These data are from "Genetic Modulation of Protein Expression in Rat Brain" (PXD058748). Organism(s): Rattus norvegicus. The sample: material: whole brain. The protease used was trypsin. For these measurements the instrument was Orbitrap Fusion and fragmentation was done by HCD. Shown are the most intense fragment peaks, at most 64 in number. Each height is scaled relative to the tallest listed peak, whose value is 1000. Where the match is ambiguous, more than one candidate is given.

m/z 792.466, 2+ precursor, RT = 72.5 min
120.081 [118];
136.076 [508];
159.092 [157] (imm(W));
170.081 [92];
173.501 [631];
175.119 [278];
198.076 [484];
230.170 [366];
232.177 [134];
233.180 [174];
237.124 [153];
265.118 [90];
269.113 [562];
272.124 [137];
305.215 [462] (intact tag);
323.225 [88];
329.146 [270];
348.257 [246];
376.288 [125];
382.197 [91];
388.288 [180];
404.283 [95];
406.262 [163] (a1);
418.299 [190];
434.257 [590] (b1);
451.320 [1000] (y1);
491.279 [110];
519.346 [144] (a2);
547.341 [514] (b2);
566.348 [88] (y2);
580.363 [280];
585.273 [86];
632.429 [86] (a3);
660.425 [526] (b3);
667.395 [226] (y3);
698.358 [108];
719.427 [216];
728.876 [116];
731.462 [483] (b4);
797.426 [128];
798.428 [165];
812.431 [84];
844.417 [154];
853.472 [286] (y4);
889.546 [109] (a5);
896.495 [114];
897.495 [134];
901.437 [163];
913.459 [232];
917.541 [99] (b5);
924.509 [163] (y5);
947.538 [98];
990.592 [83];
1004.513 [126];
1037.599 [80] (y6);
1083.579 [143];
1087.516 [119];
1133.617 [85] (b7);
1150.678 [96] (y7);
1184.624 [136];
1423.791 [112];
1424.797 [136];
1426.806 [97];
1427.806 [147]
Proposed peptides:
1. (tmtpro)-ELLAWTDK(tmtpro) - confident
Modifications: a TMTpro tag on the N-terminus and a TMTpro tag on K8 | Chemical formula: C61[13C]14H120N12[15N]4O20 | Monoisotopic mass: 1582.9216 Da | Matched intensity: 39% | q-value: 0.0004 | From protein: Gem-interacting protein (Gmip, D3ZA46) | Organism: Rattus norvegicus | Observed mass: 1582.917 Da | Order not fixed by the main ion series: none